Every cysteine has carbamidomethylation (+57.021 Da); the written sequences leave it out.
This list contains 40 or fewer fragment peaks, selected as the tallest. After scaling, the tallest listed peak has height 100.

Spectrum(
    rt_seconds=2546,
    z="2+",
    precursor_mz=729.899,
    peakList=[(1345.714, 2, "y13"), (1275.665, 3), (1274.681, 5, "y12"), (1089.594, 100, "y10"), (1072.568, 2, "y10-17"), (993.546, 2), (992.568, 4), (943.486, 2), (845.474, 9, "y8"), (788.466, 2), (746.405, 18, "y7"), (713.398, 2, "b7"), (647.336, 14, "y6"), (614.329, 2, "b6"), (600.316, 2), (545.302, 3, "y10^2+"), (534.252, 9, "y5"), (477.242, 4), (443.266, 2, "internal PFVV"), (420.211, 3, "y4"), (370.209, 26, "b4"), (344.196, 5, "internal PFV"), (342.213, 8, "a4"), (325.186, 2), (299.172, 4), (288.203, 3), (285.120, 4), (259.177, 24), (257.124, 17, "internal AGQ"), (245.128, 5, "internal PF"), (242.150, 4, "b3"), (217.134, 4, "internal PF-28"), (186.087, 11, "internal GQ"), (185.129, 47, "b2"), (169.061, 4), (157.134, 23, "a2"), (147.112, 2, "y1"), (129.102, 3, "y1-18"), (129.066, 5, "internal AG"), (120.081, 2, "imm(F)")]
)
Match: IAGQPFVVLNSGEK
Confidence: very high
Modified residues: none | Formula: C66H107N17O20 | Intensity explained: 85% | Cleavages seen: 10 of 13 | Source protein: Cingulin (CGN, Q9P2M7) | Position in protein: 60-73 | Neutral mass: 1457.783 Da | Stretches of unproven order: P5-F6, S11-E13

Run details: Species of origin: Homo sapiens. Acquired with HCD fragmentation.